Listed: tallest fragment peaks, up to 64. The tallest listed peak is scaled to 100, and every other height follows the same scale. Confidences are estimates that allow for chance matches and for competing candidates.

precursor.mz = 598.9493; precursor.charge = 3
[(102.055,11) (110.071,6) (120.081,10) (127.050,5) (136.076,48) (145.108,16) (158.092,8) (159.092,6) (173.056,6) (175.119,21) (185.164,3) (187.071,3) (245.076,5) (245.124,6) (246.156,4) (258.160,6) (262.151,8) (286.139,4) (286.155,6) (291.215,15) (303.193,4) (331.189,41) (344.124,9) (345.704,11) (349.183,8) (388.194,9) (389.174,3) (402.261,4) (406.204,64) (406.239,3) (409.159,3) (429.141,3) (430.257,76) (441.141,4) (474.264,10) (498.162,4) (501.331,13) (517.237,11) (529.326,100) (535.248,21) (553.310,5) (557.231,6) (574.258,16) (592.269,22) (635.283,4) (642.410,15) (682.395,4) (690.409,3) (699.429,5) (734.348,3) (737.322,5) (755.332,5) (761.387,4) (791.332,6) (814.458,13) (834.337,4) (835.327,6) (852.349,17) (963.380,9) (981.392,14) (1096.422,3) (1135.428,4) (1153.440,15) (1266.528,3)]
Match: [iTRAQ4plex]-WVVIGDEN[Ammonia-loss]YGEGSSR
Confidence: likely
Not ruled out: -
Observed mass: 1793.826 Da
Ion assignments:
imm(E): 102.055
imm(Y): 136.076
intact tag: 145.108
y1-NH3: 158.092
imm(W): 159.092
GD internal: 173.056
y1: 175.119
GE internal: 187.071
DE internal: 245.076
y2-NH3: 245.124
y2: 262.151
IGD internal: 286.139
a1: 303.193
b1: 331.189
y3: 349.183
y4-H2O: 388.194
y4-NH3: 389.174
a2: 402.261
y4: 406.204
b2: 430.257
a3: 501.331
y5-H2O: 517.237
b3: 529.326
y5: 535.248
y6-H2O: 574.258
y6: 592.269
b4: 642.410
b5: 699.429
y7-H2O: 737.322
y7: 755.332
b6: 814.458
y8-H2O: 834.337
y8-NH3: 835.327
y8: 852.349
y9-H2O: 963.380
y9: 981.392
y10: 1096.422
y11-H2O: 1135.428
y11: 1153.440
y12: 1266.528

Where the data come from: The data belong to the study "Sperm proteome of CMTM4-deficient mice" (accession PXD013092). The specimen is from Mus musculus. Recorded for this sample: material: sperm; itraq mix: Cmtm4 knockout and wild type. Proteins were digested with trypsin. The mass spectrometer was Q Exactive.